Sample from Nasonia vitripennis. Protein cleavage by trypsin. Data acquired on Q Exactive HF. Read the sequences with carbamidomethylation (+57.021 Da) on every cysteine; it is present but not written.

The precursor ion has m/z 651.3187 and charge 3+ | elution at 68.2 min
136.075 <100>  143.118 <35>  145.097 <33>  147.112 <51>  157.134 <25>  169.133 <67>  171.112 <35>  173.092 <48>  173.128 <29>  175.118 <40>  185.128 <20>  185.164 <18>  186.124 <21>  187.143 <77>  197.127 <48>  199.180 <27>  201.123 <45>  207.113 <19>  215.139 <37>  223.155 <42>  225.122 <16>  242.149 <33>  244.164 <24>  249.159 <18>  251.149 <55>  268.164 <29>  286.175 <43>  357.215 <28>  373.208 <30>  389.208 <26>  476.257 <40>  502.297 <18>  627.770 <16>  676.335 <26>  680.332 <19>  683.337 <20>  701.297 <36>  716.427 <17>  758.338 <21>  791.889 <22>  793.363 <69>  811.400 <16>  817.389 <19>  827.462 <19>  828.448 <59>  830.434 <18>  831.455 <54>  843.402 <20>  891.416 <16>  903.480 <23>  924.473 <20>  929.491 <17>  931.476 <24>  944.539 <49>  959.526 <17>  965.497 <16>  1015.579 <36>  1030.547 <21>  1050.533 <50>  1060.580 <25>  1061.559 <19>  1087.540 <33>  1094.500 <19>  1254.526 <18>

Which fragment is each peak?
175.118 [y1 +R], 680.332 [y5], 817.389 [y6 +H], 1094.500 [y8 +YN], 1254.526 [y9 +C], 627.770 [y9^2+], 701.297 [y10^2+ +F], 793.363 [y12^2+ +AL], 891.416 [y14^2+ +PV], 171.112 [b2 +VA], 268.164 [b3 +P], 143.118 [a2], 136.075 [imm(Y)]

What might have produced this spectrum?
  VAPVALFCYNHYDNLR: very high
Likely co-fragmented peptide: TALAIDTIINQK (2+), giving 147.112 [y1], 173.092 [b2], 286.175 [b3], 502.297 [y4], 716.427 [y6], 831.455 [y7], 944.539 [y8], 1015.579 [y9]